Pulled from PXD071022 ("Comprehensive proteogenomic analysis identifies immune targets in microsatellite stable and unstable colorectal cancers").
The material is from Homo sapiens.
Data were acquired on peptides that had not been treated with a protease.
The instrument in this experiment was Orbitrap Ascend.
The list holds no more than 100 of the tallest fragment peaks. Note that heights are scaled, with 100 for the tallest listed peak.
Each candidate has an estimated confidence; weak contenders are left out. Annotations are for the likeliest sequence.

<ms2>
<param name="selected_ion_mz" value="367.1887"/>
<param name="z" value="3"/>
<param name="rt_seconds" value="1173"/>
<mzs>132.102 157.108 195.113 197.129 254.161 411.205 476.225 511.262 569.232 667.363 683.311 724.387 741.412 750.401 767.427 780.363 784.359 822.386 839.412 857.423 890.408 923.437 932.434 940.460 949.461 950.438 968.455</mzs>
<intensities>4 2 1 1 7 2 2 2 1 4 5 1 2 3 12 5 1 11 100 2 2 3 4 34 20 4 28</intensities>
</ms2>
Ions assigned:
  132.10 y1
  254.16 b2
  411.21 b7-H2O++
  511.26 b4
  667.36 b5
  683.31 internal PQERGD
  724.39 b6
  822.39 b7-NH3
  839.41 b7
  940.46 a8
  950.44 b8-H2O
  968.46 b8
Candidate: RPQERGDEL (0.99)
Elemental formula: C44H74N16O17
Calculated monoisotopic mass: 1098.5418 Da
Explained intensity: 77%
Bond coverage: 6 of 8
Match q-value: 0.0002
Source protein: Transforming growth factor-beta-induced protein ig-h3 (TGFBI, Q15582)
Species: Homo sapiens